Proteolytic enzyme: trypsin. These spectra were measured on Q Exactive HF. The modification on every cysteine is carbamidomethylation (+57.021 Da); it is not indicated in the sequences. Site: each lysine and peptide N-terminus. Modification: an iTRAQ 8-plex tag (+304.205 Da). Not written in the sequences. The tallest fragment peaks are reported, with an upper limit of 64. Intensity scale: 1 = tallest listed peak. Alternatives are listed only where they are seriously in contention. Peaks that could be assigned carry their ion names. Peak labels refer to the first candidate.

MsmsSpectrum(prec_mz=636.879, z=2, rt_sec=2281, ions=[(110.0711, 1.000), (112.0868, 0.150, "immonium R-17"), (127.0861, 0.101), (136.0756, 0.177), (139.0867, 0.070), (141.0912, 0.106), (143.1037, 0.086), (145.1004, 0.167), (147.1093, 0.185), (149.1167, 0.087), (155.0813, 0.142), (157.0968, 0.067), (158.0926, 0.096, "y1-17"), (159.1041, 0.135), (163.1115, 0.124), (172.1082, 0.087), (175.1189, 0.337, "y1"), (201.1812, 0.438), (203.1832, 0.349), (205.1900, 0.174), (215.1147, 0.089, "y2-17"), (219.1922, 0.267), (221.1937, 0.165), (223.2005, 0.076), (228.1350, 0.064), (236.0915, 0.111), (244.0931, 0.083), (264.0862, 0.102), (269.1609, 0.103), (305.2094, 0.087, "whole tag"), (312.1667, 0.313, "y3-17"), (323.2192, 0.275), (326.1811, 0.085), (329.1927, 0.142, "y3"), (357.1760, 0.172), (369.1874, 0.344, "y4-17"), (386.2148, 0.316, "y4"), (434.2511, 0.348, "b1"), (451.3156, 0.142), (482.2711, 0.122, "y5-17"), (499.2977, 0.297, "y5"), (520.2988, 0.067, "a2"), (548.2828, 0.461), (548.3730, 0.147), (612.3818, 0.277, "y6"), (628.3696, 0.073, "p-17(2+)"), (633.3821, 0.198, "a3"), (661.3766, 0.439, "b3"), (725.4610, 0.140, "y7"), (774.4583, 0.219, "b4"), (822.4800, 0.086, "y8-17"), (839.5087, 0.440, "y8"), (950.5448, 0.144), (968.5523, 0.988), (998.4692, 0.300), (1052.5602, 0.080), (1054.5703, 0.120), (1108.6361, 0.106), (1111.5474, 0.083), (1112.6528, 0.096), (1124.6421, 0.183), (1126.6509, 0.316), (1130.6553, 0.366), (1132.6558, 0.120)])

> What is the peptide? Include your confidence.
* ENIILGPGR (confident)

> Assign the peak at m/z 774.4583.
The peak at m/z 774.4583 comes from b4, that is, the first 4 residues (ENII), charge 1+.

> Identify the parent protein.
Acyl-CoA dehydrogenase family member 10 (LOC102181144, A0A452FCA8), residues 893 to 901 (shared; other genes: 1).

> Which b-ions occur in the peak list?
b1, b3 and b4.